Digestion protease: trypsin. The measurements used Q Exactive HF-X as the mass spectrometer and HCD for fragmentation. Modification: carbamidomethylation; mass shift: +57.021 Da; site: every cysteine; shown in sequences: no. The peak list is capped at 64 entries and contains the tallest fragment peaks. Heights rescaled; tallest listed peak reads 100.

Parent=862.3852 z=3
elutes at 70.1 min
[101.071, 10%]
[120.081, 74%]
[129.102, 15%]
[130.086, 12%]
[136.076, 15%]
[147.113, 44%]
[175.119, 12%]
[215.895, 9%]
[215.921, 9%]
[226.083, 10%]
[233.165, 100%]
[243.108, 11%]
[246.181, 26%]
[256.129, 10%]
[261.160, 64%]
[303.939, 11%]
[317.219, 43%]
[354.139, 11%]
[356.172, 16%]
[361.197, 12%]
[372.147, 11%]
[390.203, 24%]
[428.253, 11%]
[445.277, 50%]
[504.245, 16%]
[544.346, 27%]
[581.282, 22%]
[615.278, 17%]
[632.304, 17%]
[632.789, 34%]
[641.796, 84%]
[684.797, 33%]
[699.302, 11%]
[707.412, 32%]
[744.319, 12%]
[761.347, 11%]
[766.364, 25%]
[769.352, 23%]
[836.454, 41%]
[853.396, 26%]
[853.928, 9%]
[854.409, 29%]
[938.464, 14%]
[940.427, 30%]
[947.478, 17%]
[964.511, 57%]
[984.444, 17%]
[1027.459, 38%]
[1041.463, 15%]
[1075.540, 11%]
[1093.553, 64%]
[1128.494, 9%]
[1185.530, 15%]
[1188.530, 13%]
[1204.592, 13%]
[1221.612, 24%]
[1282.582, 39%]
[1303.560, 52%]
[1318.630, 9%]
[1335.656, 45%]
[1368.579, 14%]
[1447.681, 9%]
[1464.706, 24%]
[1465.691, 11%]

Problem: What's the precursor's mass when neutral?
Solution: 2584.134 Da, found by subtracting 1.00728 from the m/z and multiplying the difference by 3.

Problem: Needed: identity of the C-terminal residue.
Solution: Residue: arginine (R).

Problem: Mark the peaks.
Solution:
mz,ion
175.119,y1 +R
361.197,y2 +W
581.282,y4 +GY
766.364,y6 +GQ
853.396,y7 +S
940.427,y8 +S
1027.459,y9 +S
1185.530,y11 +GT
1282.582,y12 +P
641.796,y12 2+
699.302,y13 2+ +D
769.352,b6
984.444,b9 +GSA
1041.463,b10 +G
1188.530,b11 +F
1303.560,b12 +D
632.789,y12-H2O 2+
120.081,b2-H2O 2+
243.108,internal GQG
256.129,internal PGT
101.071,imm(Q)
136.076,imm(Y)

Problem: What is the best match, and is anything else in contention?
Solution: KQYDAYGSAGFDPGTSSSGQGYWR
Posterior probability: 99%
Probably co-isolated: FLENQEQEYVQAVK/2 at m/z 862.93, with y1 147.113, y2 246.181, b2 261.160, y3 317.219, b3 390.203, y4 445.277, b4 504.245, y5 544.346, b5 632.304, y6 707.412, b6 761.347, y7 836.454, y8 964.511, y9 1093.553, y10 1221.612, y11 1335.656, y12 1464.706